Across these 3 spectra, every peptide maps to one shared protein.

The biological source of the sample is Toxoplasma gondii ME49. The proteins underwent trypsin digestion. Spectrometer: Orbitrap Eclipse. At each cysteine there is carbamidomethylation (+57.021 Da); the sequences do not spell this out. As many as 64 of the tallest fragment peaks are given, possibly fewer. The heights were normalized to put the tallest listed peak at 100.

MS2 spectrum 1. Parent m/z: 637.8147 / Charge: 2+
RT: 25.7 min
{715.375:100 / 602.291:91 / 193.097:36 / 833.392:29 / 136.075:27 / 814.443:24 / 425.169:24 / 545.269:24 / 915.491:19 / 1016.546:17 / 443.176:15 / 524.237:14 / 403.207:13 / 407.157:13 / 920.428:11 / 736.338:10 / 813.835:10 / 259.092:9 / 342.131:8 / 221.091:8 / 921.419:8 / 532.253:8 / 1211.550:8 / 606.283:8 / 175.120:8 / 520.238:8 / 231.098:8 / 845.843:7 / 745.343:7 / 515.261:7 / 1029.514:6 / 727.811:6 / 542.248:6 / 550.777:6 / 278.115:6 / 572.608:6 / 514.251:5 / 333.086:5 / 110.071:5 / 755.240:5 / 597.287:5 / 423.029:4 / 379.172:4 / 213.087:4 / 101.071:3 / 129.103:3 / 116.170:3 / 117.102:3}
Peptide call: EETTVIGPSGER (almost certain)
Ion assignments:
y1 +R: 175.120
y5: 545.269
y6 +G: 602.291
y7 +I: 715.375
y8 +V: 814.443
y9 +T: 915.491
y10 +T: 1016.546
b2 +EE: 259.092
b3-18: 342.131
b4-18: 443.176
b5-18: 542.248
a2: 231.098

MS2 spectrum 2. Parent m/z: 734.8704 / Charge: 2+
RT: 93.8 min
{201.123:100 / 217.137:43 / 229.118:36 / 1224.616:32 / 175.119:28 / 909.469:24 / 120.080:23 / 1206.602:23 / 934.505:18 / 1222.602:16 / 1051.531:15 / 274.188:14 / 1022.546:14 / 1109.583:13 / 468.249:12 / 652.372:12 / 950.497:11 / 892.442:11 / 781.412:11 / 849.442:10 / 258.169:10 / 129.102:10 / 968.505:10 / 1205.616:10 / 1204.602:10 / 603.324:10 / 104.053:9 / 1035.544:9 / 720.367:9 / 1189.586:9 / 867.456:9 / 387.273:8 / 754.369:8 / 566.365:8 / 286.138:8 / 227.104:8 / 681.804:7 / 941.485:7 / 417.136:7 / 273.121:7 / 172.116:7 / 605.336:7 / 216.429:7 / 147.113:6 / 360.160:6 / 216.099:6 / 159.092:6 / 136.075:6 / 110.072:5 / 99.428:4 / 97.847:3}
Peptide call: MLDSLQEAISSFK (almost certain)
Ion assignments:
y1 +K: 147.113
y4 +SSF: 468.249
y6 +AI: 652.372
y7 +E: 781.412
y8 +Q: 909.469
y9 +L: 1022.546
y10 +S: 1109.583
y11 +D: 1224.616
b3 +MLD: 360.160
y1-18: 129.102
y8-17: 892.442
y11-18: 1206.602
a2: 217.137
immonium M: 104.053
immonium F: 120.080

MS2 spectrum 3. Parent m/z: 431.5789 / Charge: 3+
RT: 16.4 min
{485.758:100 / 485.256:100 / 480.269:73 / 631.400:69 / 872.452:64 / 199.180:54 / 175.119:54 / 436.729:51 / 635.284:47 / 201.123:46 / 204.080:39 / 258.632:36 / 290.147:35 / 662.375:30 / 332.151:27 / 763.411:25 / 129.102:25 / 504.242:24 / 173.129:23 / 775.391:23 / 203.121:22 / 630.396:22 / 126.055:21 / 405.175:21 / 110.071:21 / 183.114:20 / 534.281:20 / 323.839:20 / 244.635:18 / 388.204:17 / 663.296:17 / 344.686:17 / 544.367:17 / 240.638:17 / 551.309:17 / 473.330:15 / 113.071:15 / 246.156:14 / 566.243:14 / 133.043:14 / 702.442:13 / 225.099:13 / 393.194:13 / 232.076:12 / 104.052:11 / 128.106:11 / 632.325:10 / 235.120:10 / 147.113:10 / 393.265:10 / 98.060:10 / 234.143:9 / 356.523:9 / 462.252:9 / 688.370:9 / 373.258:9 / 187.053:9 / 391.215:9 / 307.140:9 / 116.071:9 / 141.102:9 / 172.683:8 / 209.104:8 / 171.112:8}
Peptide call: LLPPPSHAPHAR (almost certain)
Ion assignments:
y1 +R: 175.119
y2 +A: 246.156
y4 +PH: 480.269
y4(2+): 240.638
y5 +A: 551.309
y6 +H: 688.370
y6(2+): 344.686
y7 +S: 775.391
y7(2+): 388.204
y8 +P: 872.452
y8(2+): 436.729
y9(2+) +P: 485.256
y9(3+): 323.839
y5-17: 534.281
a2: 199.180
immonium H: 110.071
y9(2+)+i: 485.758

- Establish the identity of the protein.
  Transcription initiation factor TFIID subunit TAF5 (TAF5, S8FCN0).

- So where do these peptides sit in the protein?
  MLDSLQEAISSFK (120-132), LLPPPSHAPHAR (325-336), EETTVIGPSGER (443-454).

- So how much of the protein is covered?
  They account for 37 of the protein's 1094 residues (3%).